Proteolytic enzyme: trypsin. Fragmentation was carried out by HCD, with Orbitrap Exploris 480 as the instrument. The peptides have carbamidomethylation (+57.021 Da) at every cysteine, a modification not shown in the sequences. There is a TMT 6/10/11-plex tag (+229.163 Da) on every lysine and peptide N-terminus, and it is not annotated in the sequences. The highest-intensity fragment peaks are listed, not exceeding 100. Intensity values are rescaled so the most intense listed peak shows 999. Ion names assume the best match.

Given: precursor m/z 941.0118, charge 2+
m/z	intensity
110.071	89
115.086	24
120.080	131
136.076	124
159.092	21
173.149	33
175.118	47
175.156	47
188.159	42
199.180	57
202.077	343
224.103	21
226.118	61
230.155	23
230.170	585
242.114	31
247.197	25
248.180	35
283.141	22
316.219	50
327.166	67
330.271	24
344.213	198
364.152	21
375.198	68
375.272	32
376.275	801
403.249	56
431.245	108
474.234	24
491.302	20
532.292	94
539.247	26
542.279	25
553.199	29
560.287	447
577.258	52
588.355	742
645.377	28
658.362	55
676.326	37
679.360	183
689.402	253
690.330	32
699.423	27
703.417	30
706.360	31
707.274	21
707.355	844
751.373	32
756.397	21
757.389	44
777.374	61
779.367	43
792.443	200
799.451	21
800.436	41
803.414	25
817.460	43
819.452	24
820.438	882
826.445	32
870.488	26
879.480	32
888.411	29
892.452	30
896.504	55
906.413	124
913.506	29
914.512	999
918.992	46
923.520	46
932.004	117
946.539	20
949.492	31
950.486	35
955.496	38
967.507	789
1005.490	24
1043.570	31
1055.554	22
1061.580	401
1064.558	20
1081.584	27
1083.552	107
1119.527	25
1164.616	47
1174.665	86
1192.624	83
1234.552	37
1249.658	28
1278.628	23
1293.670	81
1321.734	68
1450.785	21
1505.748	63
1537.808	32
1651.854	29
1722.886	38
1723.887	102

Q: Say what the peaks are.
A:
mz,ion
120.080,imm(F)
226.118,internal PQ
230.170,tag ion
316.219,a1
327.166,internal PQT
344.213,b1
364.152,internal SEF
376.275,y1
403.249,a2
431.245,b2
474.234,internal FPQT
491.302,y2
532.292,a3
539.247,internal PQTPD
542.279,b3-H2O
560.287,b3
588.355,y3
679.360,a4
689.402,y4
690.330,b4-NH3
707.355,b4
792.443,a5
799.451,y5-H2O
800.436,y5-NH3
803.414,b5-NH3
817.460,y5
820.438,b5
896.504,y6-H2O
914.512,y6
932.004,prec-H2O++
949.492,b6-H2O
950.486,b6-NH3
967.507,b6
1043.570,y7-H2O
1061.580,y7
1064.558,b7
1164.616,a8
1174.665,y8
1192.624,b8
1293.670,b9
1321.734,y9
1450.785,y10
1505.748,b11
1537.808,y11

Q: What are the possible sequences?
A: NSEFIFPQTPDK (0.99)

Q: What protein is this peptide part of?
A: Uncharacterized protein (EU348_21050, A0A411DT24, Chryseobacterium indologenes), residues 36 to 47.

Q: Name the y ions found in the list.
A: y1, y2, y3, y4, y5, y6, y7, y8, y9, y10 and y11.

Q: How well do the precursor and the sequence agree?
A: The calculated m/z is 941.0116, so the error is +0.3 ppm.